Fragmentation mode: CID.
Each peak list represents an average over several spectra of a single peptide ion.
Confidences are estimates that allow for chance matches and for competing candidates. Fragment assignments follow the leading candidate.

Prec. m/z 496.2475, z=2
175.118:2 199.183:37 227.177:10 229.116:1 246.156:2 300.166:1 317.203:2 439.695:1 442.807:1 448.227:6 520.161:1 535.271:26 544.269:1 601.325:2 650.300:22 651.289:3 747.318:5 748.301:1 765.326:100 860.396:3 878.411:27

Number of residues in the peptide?
Residues: 9.

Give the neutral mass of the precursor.
Neutral mass: 990.480 Da; formula: (m/z − 1.00728) × 2.

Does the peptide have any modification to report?
No, none to report.

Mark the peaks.
765.326  y7
199.183  a2
878.411  y8
535.271  y5
650.300  y6
227.177  b2
448.227  y4
747.318  y7-H2O
860.396  y8-H2O
246.156  y2
175.118  y1
317.203  y3
544.269  b5
748.301  y7-NH3
229.116  int(LD)
300.166  y3-NH3
439.695  y8++

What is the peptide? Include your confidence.
#1 LLDDSMAAR (prob. 99%)

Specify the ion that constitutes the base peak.
That's y7 at m/z 765.326, in other words the last 7 residues (DDSMAAR), charge 1+.

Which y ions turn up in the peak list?
y1, y2, y3, y4, y5, y6, y7 and y8.

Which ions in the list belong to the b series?
b2 and b5.

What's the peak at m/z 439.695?
mz=439.695; ion=y8++; description=the last 8 residues (LDDSMAAR), charge 2+